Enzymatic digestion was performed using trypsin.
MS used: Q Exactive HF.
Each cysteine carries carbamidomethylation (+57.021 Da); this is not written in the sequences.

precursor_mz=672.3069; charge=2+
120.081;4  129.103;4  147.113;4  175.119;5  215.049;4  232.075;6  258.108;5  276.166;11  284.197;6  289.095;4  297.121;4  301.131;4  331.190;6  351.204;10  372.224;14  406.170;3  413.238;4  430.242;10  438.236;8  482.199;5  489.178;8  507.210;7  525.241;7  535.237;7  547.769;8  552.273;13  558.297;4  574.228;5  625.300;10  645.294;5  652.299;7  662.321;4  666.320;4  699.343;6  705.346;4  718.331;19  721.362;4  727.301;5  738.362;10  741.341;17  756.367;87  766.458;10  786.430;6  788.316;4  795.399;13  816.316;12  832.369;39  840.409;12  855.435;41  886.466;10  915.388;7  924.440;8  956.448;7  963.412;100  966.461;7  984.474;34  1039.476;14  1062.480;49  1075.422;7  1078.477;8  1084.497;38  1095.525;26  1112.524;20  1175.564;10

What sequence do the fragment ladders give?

Charge 2+ and m/z 672.3069 put the neutral mass of the precursor at 1342.599 Da.

y series, C-terminal residue first, counted from water plus a proton (19.018):
y1 147.113: +128.095 = K
y3 351.204: +204.091 = a gap consistent with F + G
y4 438.236: +87.032 = S
y5 552.273: +114.037 = N
y6 699.343: +147.070 = F
y7 756.367: +57.024 = G
y8 855.435: +99.068 = V
y9 984.474: +129.039 = E
y10 1112.524: +128.050 = Q
The last y ion falls 231.08 short of MH+, which corresponds to a gap consistent with A + C(+57.02)

b ladder, read from the N-terminal end, beginning with a proton (1.007):
b2 232.075: +231.068 = a gap consistent with A + C(+57.02)
b4 489.178: +257.103 = a gap consistent with A + W, or C(+57.02) + P, or E + Q

That gives <gap 231.068>QEVGFNS<gap 204.091>K; these steps do not settle the rest.

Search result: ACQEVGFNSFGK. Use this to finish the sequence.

AC(cam) accounts for the 231.068 gap (calc. 231.068).
FG accounts for the 204.091 gap (calc. 204.090).
The peptide's calculated mass is 1342.598 Da.

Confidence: 0.99
Ions assigned:
* 120.08 = imm F
* 129.10 = y1-H2O
* 147.11 = y1
* 232.08 = b2
* 351.20 = y3
* 406.17 = internal GFNS
* 438.24 = y4
* 489.18 = b4
* 547.77 = y10-H2O++
* 552.27 = y5
* 699.34 = y6
* 738.36 = y7-H2O
* 756.37 = y7
* 855.44 = y8
* 966.46 = y9-H2O
* 984.47 = y9
* 1095.53 = y10-NH3
* 1112.52 = y10